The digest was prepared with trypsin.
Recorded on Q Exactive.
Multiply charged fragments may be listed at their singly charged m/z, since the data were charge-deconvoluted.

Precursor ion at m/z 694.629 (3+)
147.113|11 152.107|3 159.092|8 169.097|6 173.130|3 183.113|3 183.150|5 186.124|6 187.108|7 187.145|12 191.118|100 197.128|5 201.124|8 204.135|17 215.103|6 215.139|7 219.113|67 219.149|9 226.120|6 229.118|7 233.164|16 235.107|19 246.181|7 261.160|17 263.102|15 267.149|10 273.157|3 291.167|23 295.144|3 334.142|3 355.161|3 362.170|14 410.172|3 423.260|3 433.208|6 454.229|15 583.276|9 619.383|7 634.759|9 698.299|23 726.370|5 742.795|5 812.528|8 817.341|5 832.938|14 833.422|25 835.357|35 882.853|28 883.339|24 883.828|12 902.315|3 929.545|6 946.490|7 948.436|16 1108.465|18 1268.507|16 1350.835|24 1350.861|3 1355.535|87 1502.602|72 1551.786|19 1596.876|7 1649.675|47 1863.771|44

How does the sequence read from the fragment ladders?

Taking the precursor at m/z 694.629 with its charge of 3+, we get a neutral mass of 2080.865 Da.

Reading the y ions from the C-terminus, with water plus a proton (19.018) as the start:
y1 147.113: +128.095 = K
y2 204.135: +57.022 = G
y3 291.167: +87.032 = S
y4 454.229: +163.062 = Y
y5 583.276: +129.047 = E
y6 698.299: +115.023 = D
y7 835.357: +137.058 = H
y8 948.436: +113.079 = L/I
y9 1108.465: +160.029 = C(+57.02)
y10 1268.507: +160.042 = C(+57.02)
y11 1355.535: +87.028 = S
y12 1502.602: +147.067 = F
y13 1649.675: +147.073 = F
y15 1863.771: +214.096 = a gap consistent with D + V
MH+ exceeds the last y ion by 218.10, corresponding to a gap consistent with A + F

Reading from the N-terminal end, the b series starts at a proton (1.007):
b2 219.113: +218.106 = a gap consistent with A + F
b4 433.208: +214.095 = a gap consistent with D + V

Putting the steps together: {218.106}{214.095}FFSC(+57.02)C(+57.02)LHDEYSGK. This is not a full sequence. Each L may be isoleucine.

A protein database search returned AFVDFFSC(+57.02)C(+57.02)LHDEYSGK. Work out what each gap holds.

218.106 Da is AF, whose residues add up to 218.106.
214.095 Da is VD, whose residues add up to 214.095.
The whole peptide comes to 2080.866 Da, against 2080.865 measured.

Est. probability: 0.99
Labelled peaks: {"147.113": "y1 +K", "204.135": "y2 +G", "291.167": "y3 +S", "454.229": "y4 +Y", "583.276": "y5 +E", "698.299": "y6 +D", "835.357": "y7 +H", "948.436": "y8 +L", "1108.465": "y9 +C(+57.02)", "1268.507": "y10 +C(+57.02)", "634.759": "y10++", "1355.535": "y11 +S", "1502.602": "y12 +F", "1649.675": "y13 +F", "882.853": "y14++ +D", "1863.771": "y15 +V", "219.113": "b2 +AF", "433.208": "b4 +VD", "186.124": "y2-H2O", "187.108": "y2-NH3", "273.157": "y3-H2O", "817.341": "y7-H2O", "742.795": "y12-H2O++", "191.118": "a2", "215.103": "internal VD", "235.107": "internal FS", "263.102": "internal DF", "267.149": "internal FF-CO", "295.144": "internal FF", "362.170": "internal FVD", "410.172": "internal DFF"}